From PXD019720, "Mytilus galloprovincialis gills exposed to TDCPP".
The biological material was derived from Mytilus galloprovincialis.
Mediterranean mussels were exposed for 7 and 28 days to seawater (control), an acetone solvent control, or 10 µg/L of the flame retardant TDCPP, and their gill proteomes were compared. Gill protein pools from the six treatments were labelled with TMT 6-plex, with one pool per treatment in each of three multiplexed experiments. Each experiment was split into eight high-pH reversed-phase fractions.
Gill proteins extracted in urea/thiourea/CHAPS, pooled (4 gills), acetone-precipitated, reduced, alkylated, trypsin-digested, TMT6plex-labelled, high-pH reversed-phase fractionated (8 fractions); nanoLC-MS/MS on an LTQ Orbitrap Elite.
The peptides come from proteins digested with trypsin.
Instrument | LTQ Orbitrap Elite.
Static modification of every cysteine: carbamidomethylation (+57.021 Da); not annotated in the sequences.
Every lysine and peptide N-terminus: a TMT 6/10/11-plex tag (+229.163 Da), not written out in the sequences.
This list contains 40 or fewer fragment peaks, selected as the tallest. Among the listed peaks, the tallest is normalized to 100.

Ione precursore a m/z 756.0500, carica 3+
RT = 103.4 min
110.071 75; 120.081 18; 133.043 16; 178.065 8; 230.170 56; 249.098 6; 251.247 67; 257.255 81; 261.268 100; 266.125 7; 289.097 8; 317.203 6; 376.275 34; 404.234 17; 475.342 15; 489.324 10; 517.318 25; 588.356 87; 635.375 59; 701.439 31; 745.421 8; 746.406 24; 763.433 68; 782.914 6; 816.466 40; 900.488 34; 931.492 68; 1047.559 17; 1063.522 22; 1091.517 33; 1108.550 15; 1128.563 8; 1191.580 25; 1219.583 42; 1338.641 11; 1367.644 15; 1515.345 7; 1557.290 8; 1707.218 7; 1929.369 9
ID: SSIAIDDCQFHQCVK
Match confidence: 99%
Bond coverage: 14 of 14; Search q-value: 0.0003; Taxon: Mytilus galloprovincialis; Neutral mass: 2265.128 Da; Order not fixed by the main ion series: none
What each peak is: b4 (588.356), H immonium (110.071), b7 (931.492), y4 (763.433), y3 (635.375), whole tag (230.170), b9 (1219.583), b6 (816.466), y5 (900.488), y1 (376.275), b8 (1091.517), b5 (701.439), b3 (517.318), a9 (1191.580), y4-NH3 (746.406), a8 (1063.522), F immonium (120.081), b2 (404.234), y6 (1047.559), C(cam) immonium (133.043), y2 (475.342), a3 (489.324), y4-H2O (745.421), int(CQ) (289.097), int(HQ) (266.125), b1 (317.203)